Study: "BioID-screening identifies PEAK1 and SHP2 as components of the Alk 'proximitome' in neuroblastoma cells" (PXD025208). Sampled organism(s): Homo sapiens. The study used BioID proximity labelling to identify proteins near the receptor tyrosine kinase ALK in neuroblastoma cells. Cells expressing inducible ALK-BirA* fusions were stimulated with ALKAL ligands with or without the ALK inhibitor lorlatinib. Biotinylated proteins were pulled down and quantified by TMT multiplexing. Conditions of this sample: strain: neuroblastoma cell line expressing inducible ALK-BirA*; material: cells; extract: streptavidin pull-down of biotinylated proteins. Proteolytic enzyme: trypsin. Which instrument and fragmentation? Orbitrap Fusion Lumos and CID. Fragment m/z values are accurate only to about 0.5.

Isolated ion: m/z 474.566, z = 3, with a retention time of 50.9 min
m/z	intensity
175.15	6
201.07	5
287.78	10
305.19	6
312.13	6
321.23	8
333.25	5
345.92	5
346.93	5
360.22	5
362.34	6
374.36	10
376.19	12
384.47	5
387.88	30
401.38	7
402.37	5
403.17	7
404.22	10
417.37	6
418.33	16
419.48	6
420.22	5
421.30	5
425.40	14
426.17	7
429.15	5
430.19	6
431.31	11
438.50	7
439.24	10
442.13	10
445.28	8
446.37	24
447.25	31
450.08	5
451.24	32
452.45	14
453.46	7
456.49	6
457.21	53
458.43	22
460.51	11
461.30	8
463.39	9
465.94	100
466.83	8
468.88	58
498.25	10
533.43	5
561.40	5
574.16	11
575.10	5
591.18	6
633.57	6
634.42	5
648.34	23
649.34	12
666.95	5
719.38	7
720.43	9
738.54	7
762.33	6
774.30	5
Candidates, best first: {"(+304.21)-DLDAEC(+45.99)LHR": "99%"}
Modified residues: a TMTpro tag on the N-terminus and methylthio (MMTS) blocking on C6
Elemental formula: C52[13C]7H97N15[15N]2O19S2
Matched intensity: 26%
Protein: Keratin, type II cytoskeletal 80 (KRT80, Q6KB66)
Protein positions: 191-199
Taxon: Homo sapiens
Measured neutral mass: 1420.676 Da
Fragment matches: 175.15 (y1); 312.13 (y2); 425.40 (y3); 574.16 (y4); 287.78 (y4^2); 774.30 (y6); 387.88 (y6^2); 445.28 (y7^2); 420.22 (b1); 533.43 (b2); 648.34 (b3); 719.38 (b4); 468.88 (precursor-H2O^3); 575.10 (y4 13C); 649.34 (b3 13C)